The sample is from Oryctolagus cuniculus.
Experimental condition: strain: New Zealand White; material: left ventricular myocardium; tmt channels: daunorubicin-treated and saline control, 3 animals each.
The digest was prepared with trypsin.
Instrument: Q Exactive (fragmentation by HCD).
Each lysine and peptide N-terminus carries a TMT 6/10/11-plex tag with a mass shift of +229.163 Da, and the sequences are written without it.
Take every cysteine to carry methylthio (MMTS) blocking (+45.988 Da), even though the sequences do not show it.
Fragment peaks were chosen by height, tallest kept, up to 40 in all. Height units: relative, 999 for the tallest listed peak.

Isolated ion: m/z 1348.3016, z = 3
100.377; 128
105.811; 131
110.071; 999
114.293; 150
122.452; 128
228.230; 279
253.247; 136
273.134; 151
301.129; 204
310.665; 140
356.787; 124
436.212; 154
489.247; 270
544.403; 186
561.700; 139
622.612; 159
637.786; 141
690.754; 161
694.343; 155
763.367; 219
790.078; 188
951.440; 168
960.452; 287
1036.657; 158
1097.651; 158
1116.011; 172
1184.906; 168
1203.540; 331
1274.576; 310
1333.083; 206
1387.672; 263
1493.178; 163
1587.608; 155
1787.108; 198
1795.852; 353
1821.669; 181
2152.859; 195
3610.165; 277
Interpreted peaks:
immonium H: 110.071
y16: 1795.852
b9: 1203.540
b10: 1274.576
b7: 960.452
b3: 489.247
b11: 1387.672
internal-HY: 301.129
b15-H2O^2+: 951.440
internal-HY-CO: 273.134
First choice: GSDWLGDQDAIHYMTEQAPASVVELENYGMPFSR, weak